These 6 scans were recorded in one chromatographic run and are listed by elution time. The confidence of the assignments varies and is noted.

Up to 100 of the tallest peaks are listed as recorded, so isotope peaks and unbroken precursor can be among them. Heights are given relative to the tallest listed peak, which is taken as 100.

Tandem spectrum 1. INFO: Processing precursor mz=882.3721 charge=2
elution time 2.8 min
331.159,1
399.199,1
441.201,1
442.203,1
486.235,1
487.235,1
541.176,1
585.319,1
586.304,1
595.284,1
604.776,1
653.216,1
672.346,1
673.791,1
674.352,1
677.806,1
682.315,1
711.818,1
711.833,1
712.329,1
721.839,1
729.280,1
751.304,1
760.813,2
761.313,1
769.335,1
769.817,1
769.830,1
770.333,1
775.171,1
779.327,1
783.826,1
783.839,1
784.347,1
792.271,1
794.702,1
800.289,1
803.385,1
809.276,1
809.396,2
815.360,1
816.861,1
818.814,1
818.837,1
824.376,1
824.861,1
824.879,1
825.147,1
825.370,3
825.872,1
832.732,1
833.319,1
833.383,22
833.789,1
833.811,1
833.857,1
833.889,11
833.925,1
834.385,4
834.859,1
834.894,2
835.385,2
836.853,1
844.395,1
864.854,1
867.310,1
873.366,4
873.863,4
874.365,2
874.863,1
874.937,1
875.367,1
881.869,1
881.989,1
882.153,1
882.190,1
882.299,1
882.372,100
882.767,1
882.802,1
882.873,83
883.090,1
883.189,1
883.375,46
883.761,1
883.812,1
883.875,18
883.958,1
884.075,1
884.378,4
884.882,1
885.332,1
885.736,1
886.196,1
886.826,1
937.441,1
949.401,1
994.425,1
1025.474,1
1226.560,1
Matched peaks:
  486.235 y4
  585.319 y5
  672.346 y6
  809.396 y7
  937.441 y8
  760.813 y13(2+)
  331.159 b3
  711.833 y13-H3PO4(2+)
  769.335 y14-H3PO4(2+)
  441.201 b4-H2O
  809.276 b7-H2O
  994.425 b9-H3PO4
  677.806 b13-H3PO4(2+)
  833.383 prec-H3PO4(2+)
  873.366 prec-H2O(2+)
  882.372 prec(2+)
  487.235 y4 13C
  761.313 y13(2+) 13C
  873.863 prec-H2O(2+) 13C
  874.365 prec-H2O(2+) 13C2
  874.863 prec-H2O(2+) 13C3
  882.873 prec(2+) 13C
  883.375 prec(2+) 13C2
  883.875 prec(2+) 13C3
Potential peptides:
#1 KDSQNS(+79.97)SQHSVSSHR	toss-up, 40%
#2 KDSQNSS(+79.97)QHSVSSHR	toss-up, 40%
#3 KDS(+79.97)QNSSQHSVSSHR	long shot, 20%
Positional isomers that this scan does not fully resolve.
Protein: Membrane-associated guanylate kinase, WW and PDZ domain-containing protein 1 (MAGI1, Q96QZ7)
Neutral mass: 1762.730 Da

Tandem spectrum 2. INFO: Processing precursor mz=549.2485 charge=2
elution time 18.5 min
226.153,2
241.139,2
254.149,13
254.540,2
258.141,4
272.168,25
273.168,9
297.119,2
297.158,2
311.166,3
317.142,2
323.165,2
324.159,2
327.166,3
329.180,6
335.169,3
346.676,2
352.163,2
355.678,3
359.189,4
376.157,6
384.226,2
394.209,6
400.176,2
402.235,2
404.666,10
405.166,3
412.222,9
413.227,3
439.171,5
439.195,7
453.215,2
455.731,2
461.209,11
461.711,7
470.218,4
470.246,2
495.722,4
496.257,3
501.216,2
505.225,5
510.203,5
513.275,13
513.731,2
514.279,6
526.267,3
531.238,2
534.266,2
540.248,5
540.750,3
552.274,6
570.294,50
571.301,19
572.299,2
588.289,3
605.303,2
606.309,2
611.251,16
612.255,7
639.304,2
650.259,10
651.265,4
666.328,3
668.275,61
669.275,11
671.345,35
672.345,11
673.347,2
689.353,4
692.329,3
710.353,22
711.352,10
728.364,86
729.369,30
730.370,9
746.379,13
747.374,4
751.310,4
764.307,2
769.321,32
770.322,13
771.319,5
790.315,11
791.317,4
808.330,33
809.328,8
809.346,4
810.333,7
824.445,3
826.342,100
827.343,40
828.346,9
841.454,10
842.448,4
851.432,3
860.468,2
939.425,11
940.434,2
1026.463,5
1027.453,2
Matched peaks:
  272.168 y2
  439.171 y3
  510.203 y4
  611.251 y5
  668.275 y6
  769.321 y7
  939.425 y9
  470.218 y9(2+)
  1026.463 y10
  513.731 y10(2+)
  329.180 b4
  588.289 b7
  826.342 b9
  513.275 y5-H3PO4
  297.119 y5-H2O(2+)
  650.259 y6-H2O
  671.345 y7-H3PO4
  751.310 y7-H2O
  376.157 y7-H2O(2+)
  404.666 y8-H2O(2+)
  841.454 y9-H3PO4
  461.209 y9-H2O(2+)
  505.225 y10-NH3(2+)
  254.149 b3-H2O
  311.166 b4-H2O
  412.222 b5-H2O
  570.294 b7-H2O
  728.364 b9-H3PO4
  808.330 b9-H2O
  540.248 prec-H2O(2+)
  317.142 internal GTGT
  359.189 internal SLGT
  405.166 y8-H2O(2+) 13C
  413.227 b5-H2O 13C
  461.711 y9-H2O(2+) 13C
  514.279 y5-H3PO4 13C
  540.750 prec-H2O(2+) 13C
  571.301 b7-H2O 13C
  612.255 y5 13C
  651.265 y6-H2O 13C
  669.275 y6 13C
  672.345 y7-H3PO4 13C
  673.347 y7-H3PO4 13C2
  729.369 b9-H3PO4 13C
  730.370 b9-H3PO4 13C2
  770.322 y7 13C
  771.319 y7 13C2
  809.328 b9-H2O 13C
  810.333 b9-H2O 13C2
  827.343 b9 13C
  828.346 b9 13C2
  940.434 y9 13C
Potential peptides:
#1 ASLGTGTAS(+79.97)PR	near certain, 99%
Mods: phosphorylation on S9
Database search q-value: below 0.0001
Protein: Bridging integrator 2 (BIN2, Q9UBW5)
Neutral mass: 1096.482 Da

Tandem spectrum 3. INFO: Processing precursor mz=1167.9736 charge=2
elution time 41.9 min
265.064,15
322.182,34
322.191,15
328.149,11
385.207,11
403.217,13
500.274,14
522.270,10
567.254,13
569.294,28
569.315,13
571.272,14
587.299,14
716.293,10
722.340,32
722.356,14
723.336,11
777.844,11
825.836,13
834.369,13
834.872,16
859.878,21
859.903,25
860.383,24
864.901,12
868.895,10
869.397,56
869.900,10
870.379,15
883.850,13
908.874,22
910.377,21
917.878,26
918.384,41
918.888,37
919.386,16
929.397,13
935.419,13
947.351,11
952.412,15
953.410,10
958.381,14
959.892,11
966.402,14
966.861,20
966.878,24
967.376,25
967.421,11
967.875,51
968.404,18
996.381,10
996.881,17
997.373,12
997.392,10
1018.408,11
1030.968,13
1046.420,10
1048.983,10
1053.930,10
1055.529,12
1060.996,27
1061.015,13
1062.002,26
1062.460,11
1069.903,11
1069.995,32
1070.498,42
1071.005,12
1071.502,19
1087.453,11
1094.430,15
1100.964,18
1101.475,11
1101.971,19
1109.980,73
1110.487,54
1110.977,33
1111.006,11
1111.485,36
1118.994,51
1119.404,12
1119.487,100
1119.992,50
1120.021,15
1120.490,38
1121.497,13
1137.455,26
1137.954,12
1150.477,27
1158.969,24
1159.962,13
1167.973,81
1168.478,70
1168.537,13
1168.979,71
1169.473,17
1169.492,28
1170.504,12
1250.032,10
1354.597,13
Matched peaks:
  322.191 y2
  722.340 y6
  966.402 y8
  966.878 y16(2+)
  403.217 b4
  500.274 b5
  587.299 b6
  952.412 b9
  1119.404 b10
  825.836 y14-H3PO4(2+)
  917.878 y16-H3PO4(2+)
  958.381 y16-NH3(2+)
  968.404 y17-H3PO4(2+)
  1062.460 y19-H3PO4(2+)
  385.207 b4-H2O
  569.294 b6-H2O
  1118.994 prec-H3PO4(2+)
  1158.969 prec-H2O(2+)
  918.384 y16-H3PO4(2+) 13C
  918.888 y16-H3PO4(2+) 13C2
  919.386 y16-H3PO4(2+) 13C3
  953.410 b9 13C
  967.376 y16(2+) 13C
  967.875 y16(2+) 13C2
  1119.487 prec-H3PO4(2+) 13C
  1119.992 prec-H3PO4(2+) 13C2
  1120.490 prec-H3PO4(2+) 13C3
Potential peptides:
#1 LSTTPSPTS(+79.97)S(+79.97)LHEDGVEDFR	toss-up, 40%
#2 LSTTPSPT(+79.97)SS(+79.97)LHEDGVEDFR	long shot, 20%
#3 LSTTPS(+79.97)PTSS(+79.97)LHEDGVEDFR	long shot, 15%
#4 LSTTPSPT(+79.97)S(+79.97)SLHEDGVEDFR	long shot, 10%
Positional isomers that this scan does not fully resolve.
Protein: TOX high mobility group box family member 4 (TOX4, O94842)
Neutral mass: 2333.933 Da

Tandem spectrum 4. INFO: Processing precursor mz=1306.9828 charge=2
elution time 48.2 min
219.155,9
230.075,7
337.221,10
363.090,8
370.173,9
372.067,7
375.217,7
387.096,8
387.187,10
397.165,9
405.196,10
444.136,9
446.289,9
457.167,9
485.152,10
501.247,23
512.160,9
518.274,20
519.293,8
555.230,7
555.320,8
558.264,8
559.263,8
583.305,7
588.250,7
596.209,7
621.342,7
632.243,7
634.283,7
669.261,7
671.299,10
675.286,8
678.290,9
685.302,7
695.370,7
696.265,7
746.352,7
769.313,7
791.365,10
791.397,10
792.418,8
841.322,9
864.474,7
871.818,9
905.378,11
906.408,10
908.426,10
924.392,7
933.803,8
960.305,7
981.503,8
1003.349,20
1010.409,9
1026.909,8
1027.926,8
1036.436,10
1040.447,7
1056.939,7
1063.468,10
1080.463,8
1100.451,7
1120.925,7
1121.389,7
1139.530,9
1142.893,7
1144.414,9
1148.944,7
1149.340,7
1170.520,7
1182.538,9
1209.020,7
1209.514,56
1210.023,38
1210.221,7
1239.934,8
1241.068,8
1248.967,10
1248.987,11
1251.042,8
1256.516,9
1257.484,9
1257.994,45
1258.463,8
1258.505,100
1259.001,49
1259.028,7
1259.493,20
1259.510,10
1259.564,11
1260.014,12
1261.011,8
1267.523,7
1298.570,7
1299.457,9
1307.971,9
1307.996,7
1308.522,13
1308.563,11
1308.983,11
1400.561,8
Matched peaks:
  405.196 y3
  518.274 y4
  791.397 y6
  906.408 y7
  1080.463 y9
  501.247 b4
  558.264 b5
  1003.349 b8
  387.187 y3-H2O
  1063.468 y9-NH3
  905.378 b8-H3PO4
  1257.994 prec-H3PO4(2+)
  1258.505 prec-H3PO4(2+) 13C
  1259.001 prec-H3PO4(2+) 13C2
  1259.493 prec-H3PO4(2+) 13C3
  1259.510 prec-H3PO4(2+) 13C3
Potential peptides:
#1 HYTVGS(+79.97)YDS(+79.97)FDTSSDC(+57.02)IIEEK	long shot, 35%
#2 HYTVGS(+79.97)YDSFDTSS(+79.97)DC(+57.02)IIEEK	long shot, 15%
#3 HYTVGS(+79.97)YDSFDT(+79.97)SSDC(+57.02)IIEEK	long shot, 10%
#4 HYTVGS(+79.97)YDSFDTS(+79.97)SDC(+57.02)IIEEK	long shot, 10%
Positional isomers that this scan does not fully resolve.
Neutral mass: 2611.951 Da

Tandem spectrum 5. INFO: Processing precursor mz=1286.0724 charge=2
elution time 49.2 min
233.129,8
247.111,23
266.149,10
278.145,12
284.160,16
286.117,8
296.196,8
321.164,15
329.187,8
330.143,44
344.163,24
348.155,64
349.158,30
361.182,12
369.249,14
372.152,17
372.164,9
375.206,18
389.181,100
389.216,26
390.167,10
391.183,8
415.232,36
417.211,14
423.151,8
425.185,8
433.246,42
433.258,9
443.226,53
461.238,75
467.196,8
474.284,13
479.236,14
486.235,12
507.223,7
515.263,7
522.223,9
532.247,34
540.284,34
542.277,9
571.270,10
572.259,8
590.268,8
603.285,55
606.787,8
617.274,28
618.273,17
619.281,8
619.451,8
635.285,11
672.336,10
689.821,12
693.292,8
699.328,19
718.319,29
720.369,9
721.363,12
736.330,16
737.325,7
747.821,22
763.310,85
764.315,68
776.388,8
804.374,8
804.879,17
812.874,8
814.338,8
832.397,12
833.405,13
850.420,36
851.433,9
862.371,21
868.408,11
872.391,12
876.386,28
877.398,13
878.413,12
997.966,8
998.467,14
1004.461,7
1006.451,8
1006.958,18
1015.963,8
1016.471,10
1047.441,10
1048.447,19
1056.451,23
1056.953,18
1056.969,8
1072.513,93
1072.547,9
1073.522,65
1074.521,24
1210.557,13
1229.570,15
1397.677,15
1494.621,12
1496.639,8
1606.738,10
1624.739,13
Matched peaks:
  532.247 y5
  603.285 y6
  763.310 y7
  876.386 y8
  1072.513 y10
  1494.621 y14
  747.821 y14(2+)
  247.111 b2
  348.155 b3
  461.238 b4
  721.363 b6
  571.270 y11-H3PO4(2+)
  1624.739 y16-H3PO4
  812.874 y16-H3PO4(2+)
  1006.958 y19-H3PO4(2+)
  1047.441 y19-NH3(2+)
  284.160 b3-CH4SO
  330.143 b3-H2O
  443.226 b4-H2O
  540.284 b5-H2O
  832.397 b7-NH3
  433.246 a4
  389.181 internal PYQ
  486.235 internal PYQP
  617.274 internal PYQPM
  349.158 b3 13C
  618.273 internal PYQPM 13C
  619.281 internal PYQPM 13C2
  764.315 y7 13C
  877.398 y8 13C
  1073.522 y10 13C
  1074.521 y10 13C2
Potential peptides:
#1 VM(+15.99)TIPYQPMPASS(+79.97)PVIC(+57.02)AGGQDR	very likely, 90%
#2 VM(+15.99)TIPYQPMPAS(+79.97)SPVIC(+57.02)AGGQDR	long shot, 5%
Positional isomers that this scan does not fully resolve.
Mods: oxidation on M2, phosphorylation on S13 and carbamidomethylation on C17
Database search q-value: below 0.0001
Protein: Poly(rC)-binding protein 1 (PCBP1, Q15365)
Neutral mass: 2570.130 Da

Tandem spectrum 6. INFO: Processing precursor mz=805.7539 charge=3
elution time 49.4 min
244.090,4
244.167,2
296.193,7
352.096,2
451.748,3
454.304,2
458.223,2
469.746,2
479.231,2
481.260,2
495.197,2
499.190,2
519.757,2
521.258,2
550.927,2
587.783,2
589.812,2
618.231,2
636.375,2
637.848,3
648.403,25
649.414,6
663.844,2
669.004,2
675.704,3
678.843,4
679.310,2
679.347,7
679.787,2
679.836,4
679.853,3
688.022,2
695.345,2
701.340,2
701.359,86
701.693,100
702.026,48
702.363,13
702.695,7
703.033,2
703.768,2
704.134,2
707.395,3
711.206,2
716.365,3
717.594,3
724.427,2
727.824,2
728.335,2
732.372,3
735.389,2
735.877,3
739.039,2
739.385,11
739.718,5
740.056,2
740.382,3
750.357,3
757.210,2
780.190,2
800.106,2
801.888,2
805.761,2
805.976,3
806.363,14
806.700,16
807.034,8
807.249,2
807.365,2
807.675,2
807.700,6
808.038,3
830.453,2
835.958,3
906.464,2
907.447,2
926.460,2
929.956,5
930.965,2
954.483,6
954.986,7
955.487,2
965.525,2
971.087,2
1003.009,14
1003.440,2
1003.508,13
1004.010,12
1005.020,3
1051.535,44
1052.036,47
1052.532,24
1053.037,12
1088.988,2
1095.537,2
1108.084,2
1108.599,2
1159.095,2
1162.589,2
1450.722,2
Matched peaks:
  244.167 y2
  454.304 y4
  648.403 y6
  1450.722 y13
  954.483 y18(2+)
  1003.009 y19(2+)
  1051.535 y20(2+)
  701.359 y20(3+)
  1108.084 y21(2+)
  965.525 b10
  1162.589 y10-NH3
  296.193 b3-H2O
  735.389 b15-H2O(2+)
  735.877 b15-NH3(2+)
  805.761 prec(3+)
  458.223 internal PSSSV
  701.693 y20(3+) 13C
  702.026 y20(3+) 13C2
  702.363 y20(3+) 13C3
  954.986 y18(2+) 13C
  955.487 y18(2+) 13C2
  1003.508 y19(2+) 13C
  1004.010 y19(2+) 13C2
  1052.036 y20(2+) 13C
  1052.532 y20(2+) 13C2
  1053.037 y20(2+) 13C3
Potential peptides:
#1 VTIPPPSSSVAISNHVT(+79.97)PPPIPK	likely, 65%
#2 VTIPPPSSSVAIS(+79.97)NHVTPPPIPK	long shot, 25%
Positional isomers that this scan does not fully resolve.
Protein: Adaptin ear-binding coat-associated protein 1 (NECAP1, Q8NC96)
Neutral mass: 2414.240 Da

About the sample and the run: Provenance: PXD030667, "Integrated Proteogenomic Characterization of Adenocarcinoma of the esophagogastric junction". Species: Homo sapiens. Proteolysis was carried out with trypsin. Which instrument? autoflex.